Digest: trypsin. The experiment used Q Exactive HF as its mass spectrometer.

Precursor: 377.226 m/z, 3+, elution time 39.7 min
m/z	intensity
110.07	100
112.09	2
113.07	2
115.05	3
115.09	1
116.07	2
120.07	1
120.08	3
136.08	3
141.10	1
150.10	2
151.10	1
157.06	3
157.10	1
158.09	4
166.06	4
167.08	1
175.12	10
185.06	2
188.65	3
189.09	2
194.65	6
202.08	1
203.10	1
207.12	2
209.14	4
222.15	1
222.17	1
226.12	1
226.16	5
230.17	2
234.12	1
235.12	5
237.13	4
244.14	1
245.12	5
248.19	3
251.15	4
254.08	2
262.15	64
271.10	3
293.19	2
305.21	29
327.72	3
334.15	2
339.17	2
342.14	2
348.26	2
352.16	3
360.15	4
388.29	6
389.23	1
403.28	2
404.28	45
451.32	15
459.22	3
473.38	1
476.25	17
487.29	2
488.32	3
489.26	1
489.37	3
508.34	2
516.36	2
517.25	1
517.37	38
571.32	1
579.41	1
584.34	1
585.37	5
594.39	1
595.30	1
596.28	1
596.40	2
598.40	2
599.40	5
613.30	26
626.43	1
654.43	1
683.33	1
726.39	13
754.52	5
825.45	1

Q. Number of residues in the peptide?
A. Number of residues: 7.

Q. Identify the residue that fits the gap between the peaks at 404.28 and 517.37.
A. They sit 113.09 apart, and that matches leucine or isoleucine (L/I) (residue mass 113.08).

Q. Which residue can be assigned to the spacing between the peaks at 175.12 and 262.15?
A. The residue matching the gap of 87.03 is serine (S), residue mass 87.03.

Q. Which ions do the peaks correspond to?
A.
175.12 → y1 +R
262.15 → y2 +S
476.25 → y4 +VD
613.30 → y5 +H
726.39 → y6 +L
404.28 → b1 +(+304.21)-V
517.37 → b2 +L
654.43 → b3 +H
327.72 → b3^2
158.09 → y1-NH3
244.14 → y2-H2O
245.12 → y2-NH3
360.15 → y3-NH3
459.22 → y4-NH3
595.30 → y5-H2O
596.28 → y5-NH3
489.37 → a2
626.43 → a3
209.14 → int(HV-CO)
237.13 → int(HV)
251.15 → int(LH)
352.16 → int(HVD)
110.07 → immonium H
112.09 → immonium R-NH3
305.21 → intact tag

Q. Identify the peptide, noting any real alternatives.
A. (+304.21)-VLHVDSR
Chance of being right: 95%